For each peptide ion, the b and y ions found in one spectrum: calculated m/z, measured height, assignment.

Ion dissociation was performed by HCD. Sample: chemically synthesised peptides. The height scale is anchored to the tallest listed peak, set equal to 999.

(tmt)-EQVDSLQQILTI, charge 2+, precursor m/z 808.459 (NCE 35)
233.150 260 y2
359.213 70 b1
487.271 200 b2
586.340 230 b3
701.367 480 b4
788.399 999 b5
901.483 929 b6
1029.541 649 b7
1157.600 519 b8
1270.684 70 b9

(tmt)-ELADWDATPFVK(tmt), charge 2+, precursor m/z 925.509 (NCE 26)
359.213 250 b1
376.276 666 y1
472.297 250 b2
475.344 166 y2
543.334 250 b3
658.361 999 b4
719.465 999 y4
820.513 250 y5
844.440 166 b5
891.550 666 y6
959.467 749 b6
1006.577 166 y7
1030.504 250 b7
1131.552 500 b8
1192.656 500 y8
1307.683 166 y9
1378.720 83 y10
1474.742 166 b11

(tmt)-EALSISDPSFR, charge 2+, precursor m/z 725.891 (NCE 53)
175.119 789 y1
322.187 130 y2
359.213 999 b1
409.219 50 y3
430.250 599 b2
506.272 460 y4
543.334 230 b3
630.366 140 b4
945.509 10 b7

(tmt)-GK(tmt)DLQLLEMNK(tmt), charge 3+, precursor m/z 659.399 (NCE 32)
287.192 20 b1
311.183 20 y3^2
376.276 460 y1
380.242 979 b3^2
436.784 180 b4^2
490.319 330 y2
500.813 859 b5^2
557.355 999 b6^2
613.897 729 b7^2
621.359 509 y3
666.873 50 y9^2
678.419 869 b8^2
743.939 160 b9^2
750.402 589 y4
759.477 70 b3
800.960 120 b10^2
845.502 40 y10^2
863.486 390 y5
872.561 30 b4
976.570 180 y6
1000.619 90 b5
1104.628 50 y7
1113.703 40 b6
1217.713 200 y8
1226.787 30 b7
1332.740 20 y9
1355.830 40 b8

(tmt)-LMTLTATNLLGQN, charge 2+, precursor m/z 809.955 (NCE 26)
133.061 118 y1
261.119 558 y2
318.141 970 y3
343.254 59 b1
431.225 558 y4
474.295 88 b2
544.309 176 y5
575.342 88 b3
658.352 88 y6
688.427 352 b4
759.400 59 y7
789.474 411 b5
860.511 558 b6
961.559 382 b7
1075.602 705 b8
1188.686 940 b9
1301.770 999 b10
1358.792 294 b11

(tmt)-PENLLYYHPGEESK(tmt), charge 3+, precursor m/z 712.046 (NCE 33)
376.276 95 y1
438.237 607 y6^2
456.266 40 b2
463.308 203 y2
506.767 108 y7^2
570.308 81 b3
588.298 27 y8^2
592.350 149 y3
630.335 162 b8^2
669.830 27 y9^2
683.393 216 b4
707.372 27 b10^2
721.393 108 y4
771.893 40 b11^2
778.414 270 y5
796.477 364 b5
836.414 13 b12^2
875.467 999 y6
959.540 405 b6
1012.526 27 y7
1122.603 338 b7
1175.589 13 y8
1259.662 54 b8

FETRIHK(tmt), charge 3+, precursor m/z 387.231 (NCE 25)
257.171 60 y2^2
267.637 10 b4^2
277.118 60 b2
313.713 10 y3^2
376.276 120 y1
391.764 40 y4^2
392.709 20 b6^2
442.287 999 y5^2
506.809 909 y6^2
513.335 40 y2
534.267 30 b4
626.419 20 y3
647.351 20 b5

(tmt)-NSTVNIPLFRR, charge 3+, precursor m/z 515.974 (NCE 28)
175.119 250 y1
344.716 999 y5^2
688.425 500 y5
745.404 500 b5

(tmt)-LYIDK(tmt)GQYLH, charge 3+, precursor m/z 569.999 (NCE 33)
156.077 999 y1
269.161 145 y2
343.254 48 b1
432.224 32 y3
487.785 64 y6^2
506.318 64 b2
546.347 97 b5^2
574.858 97 b6^2
619.402 32 b3
638.887 628 b7^2
683.372 16 y9^2
720.419 854 b8^2
734.429 81 b4
776.961 677 b9^2

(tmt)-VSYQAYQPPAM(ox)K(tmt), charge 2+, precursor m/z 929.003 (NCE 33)
329.239 384 b1
376.276 230 y1
416.271 246 b2
523.311 61 y2
579.334 230 b3
594.348 31 y3
691.401 92 y4
707.393 461 b4
778.430 492 b5
788.454 922 y5
916.512 77 y6
941.493 461 b6
1069.552 999 b7
1079.576 61 y7
1150.613 46 y8
1166.604 31 b8
1278.671 15 y9
1334.694 31 b10
1528.767 15 y11

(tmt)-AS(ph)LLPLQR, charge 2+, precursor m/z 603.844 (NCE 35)
175.119 629 y1
257.161 30 y4^2
301.207 270 b1
303.178 50 y2
468.206 150 b2
513.314 999 y4
581.290 90 b3
626.398 210 y5
694.374 589 b4
739.482 400 y6
1032.569 50 b7

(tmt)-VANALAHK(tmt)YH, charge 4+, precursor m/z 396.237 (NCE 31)
156.077 529 y1
271.824 70 y4^3
295.503 60 y5^3
319.140 200 y2
329.239 569 b1
333.198 40 y6^3
338.703 160 y3^2
356.877 30 y7^3
400.276 559 b2
407.232 529 y4^2
442.751 999 y5^2
476.291 20 b9^3
499.293 280 y6^2
514.319 759 b3
534.811 150 y7^2
585.356 500 b4
591.833 30 y8^2
676.398 190 y3
698.440 30 b5
769.477 20 b6
813.457 20 y4
884.494 10 y5